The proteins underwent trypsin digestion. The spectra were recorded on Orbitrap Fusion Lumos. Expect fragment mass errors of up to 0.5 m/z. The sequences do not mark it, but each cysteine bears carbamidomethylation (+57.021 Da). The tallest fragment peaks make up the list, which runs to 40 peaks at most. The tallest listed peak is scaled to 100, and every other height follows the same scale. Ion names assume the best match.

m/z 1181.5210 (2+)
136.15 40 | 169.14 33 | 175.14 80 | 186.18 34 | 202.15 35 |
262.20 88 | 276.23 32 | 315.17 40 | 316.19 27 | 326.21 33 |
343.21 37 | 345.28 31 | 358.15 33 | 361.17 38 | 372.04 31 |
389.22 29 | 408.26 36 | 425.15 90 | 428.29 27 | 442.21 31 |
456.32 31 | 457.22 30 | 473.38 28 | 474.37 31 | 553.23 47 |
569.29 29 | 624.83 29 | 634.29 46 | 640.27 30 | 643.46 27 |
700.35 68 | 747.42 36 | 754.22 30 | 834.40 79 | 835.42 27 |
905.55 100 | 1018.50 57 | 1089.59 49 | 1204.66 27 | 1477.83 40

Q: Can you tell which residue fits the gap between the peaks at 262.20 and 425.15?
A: A gap of 162.95 fits tyrosine (Y), residue mass 163.06.

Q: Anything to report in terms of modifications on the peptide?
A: Yes, this peptide carries oxidation on M1 and oxidation on M5.

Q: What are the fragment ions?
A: 175.14 [y1], 345.28 [y3], 474.37 [y4], 634.29 [y5], 747.42 [y6], 834.40 [y7], 1018.50 [y9], 1089.59 [y10], 1204.66 [y11], 262.20 [b2], 425.15 [b3], 553.23 [b4], 700.35 [b5], 456.32 [y4-H2O], 905.55 [y8 or y16 2+], 136.15 [Y immonium], 835.42 [y7 M+1]

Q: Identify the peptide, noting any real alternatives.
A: M[+15.9949]NYQM[+15.9949]IETDDALASLCEAVR, 99%

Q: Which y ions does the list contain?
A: y1, y3, y4, y5, y6, y7, y9, y10 and y11.

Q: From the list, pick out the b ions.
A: b2, b3, b4 and b5.